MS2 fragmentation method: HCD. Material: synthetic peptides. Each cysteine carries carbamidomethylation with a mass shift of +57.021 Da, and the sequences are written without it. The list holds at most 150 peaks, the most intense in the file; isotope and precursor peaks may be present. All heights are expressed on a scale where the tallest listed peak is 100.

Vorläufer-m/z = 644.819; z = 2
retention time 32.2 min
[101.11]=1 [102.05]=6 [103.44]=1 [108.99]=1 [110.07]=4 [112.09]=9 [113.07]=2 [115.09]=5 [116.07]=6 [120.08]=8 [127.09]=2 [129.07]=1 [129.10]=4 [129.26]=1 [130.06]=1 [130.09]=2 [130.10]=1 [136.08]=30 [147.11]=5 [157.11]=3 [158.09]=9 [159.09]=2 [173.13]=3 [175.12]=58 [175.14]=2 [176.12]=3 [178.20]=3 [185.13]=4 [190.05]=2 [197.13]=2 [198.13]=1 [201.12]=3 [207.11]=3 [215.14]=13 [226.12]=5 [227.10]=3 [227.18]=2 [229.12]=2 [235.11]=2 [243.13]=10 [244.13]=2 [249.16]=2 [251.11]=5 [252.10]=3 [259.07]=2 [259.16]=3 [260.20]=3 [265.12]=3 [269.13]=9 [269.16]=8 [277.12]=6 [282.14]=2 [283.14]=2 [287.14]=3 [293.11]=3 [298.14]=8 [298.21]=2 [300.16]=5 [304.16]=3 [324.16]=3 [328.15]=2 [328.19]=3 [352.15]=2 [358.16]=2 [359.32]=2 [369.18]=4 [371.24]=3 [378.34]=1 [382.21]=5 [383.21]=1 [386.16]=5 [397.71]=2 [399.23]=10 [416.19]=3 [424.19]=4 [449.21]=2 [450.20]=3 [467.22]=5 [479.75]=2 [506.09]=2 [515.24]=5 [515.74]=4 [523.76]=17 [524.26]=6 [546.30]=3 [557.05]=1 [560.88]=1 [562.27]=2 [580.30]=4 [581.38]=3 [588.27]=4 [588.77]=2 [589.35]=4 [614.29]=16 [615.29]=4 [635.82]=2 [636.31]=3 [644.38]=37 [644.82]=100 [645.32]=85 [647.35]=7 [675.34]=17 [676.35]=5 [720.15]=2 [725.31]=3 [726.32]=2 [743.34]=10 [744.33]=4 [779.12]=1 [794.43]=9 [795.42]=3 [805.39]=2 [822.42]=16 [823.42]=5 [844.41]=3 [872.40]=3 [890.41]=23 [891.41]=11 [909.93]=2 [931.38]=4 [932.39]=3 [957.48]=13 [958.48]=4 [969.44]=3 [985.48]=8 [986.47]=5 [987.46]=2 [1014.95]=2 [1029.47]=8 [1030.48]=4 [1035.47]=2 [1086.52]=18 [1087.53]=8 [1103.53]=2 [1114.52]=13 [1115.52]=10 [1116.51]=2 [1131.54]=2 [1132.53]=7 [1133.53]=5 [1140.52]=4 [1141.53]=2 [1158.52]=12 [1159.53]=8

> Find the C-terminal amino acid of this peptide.
The residue is arginine (R).

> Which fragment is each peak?
175.12: y1 +R, 304.16: y2 +E, 467.22: y3 +Y, 614.29: y4 +F, 743.34: y5 +E, 890.41: y6 +F, 523.76: y7^2+ +R, 588.27: y8^2+ +E, 243.13: b2 +IE, 399.23: b3 +R, 546.30: b4 +F, 675.34: b5 +E, 822.42: b6 +F, 985.48: b7 +Y, 1114.52: b8 +E, 157.11: y1-H2O, 158.09: y1-NH3, 287.14: y2-NH3, 449.21: y3-H2O, 450.20: y3-NH3, 872.40: y6-H2O, 1029.47: y7-NH3, 515.24: y7-NH3^2+, 1158.52: y8-NH3, 382.21: b3-NH3, 805.39: b6-NH3, 215.14: a2, 371.24: a3, 647.35: a5, 957.48: a7, 1086.52: a8, 635.82: p-H2O^2+, 636.31: p-NH3^2+, 644.82: p^2+, 265.12: internal YE-CO, 277.12: internal FE, 293.11: internal YE, 424.19: internal FEF, 102.05: immonium E, 112.09: immonium R-NH3, 120.08: immonium F, 136.08: immonium Y, 176.12: y1 iso1, 383.21: b3-NH3 iso1, 515.74: y7-NH3^2+ iso1, 524.26: y7^2+ iso1, 588.77: y8^2+ iso1, 615.29: y4 iso1, 645.32: p^2+ iso1, 676.35: b5 iso1, 744.33: y5 iso1, 823.42: b6 iso1, 891.41: y6 iso1, 958.48: a7 iso1, 986.47: b7 iso1, 1030.48: y7-NH3 iso1, 1087.53: a8 iso1, 1115.52: b8 iso1, 1159.53: y8-NH3 iso1

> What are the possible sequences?
IERFEFYER (0.99)